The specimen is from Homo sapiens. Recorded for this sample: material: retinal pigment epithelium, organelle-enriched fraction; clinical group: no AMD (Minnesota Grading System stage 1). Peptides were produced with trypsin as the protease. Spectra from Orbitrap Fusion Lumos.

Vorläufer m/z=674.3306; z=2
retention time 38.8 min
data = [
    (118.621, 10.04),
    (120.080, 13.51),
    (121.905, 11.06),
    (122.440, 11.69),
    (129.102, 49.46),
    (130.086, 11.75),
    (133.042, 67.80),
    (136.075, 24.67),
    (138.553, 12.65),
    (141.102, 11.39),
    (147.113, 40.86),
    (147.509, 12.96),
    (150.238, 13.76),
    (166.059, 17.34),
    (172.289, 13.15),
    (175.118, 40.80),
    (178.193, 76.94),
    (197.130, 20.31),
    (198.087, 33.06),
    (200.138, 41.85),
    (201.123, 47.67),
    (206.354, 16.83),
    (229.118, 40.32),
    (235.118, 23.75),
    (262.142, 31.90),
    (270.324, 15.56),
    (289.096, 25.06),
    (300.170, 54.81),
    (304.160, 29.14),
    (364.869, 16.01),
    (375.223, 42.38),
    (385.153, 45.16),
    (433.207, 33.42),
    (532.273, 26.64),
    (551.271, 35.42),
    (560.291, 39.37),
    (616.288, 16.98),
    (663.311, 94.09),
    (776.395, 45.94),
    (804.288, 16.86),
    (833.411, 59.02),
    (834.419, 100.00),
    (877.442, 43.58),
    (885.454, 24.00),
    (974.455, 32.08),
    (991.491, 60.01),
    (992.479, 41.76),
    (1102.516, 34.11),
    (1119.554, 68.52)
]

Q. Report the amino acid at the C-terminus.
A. R, that is, arginine.

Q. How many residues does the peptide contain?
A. Length: 11 residues.

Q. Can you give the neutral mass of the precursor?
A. 1346.647 Da, found by subtracting 1.00728 from the m/z and multiplying the difference by 2.

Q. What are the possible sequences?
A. VEQNTLMVEER (99%)

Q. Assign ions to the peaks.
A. y1 (175.118); a2 (201.123); b2 (229.118); y2 (304.160); y3 (433.207); y4 (532.273); y9-H2O++ (551.271); y10-NH3++ (616.288); y5 (663.311); y6 (776.395); y7 (877.442); y8-NH3 (974.455); y8 (991.491); y9-NH3 (1102.516); y9 (1119.554)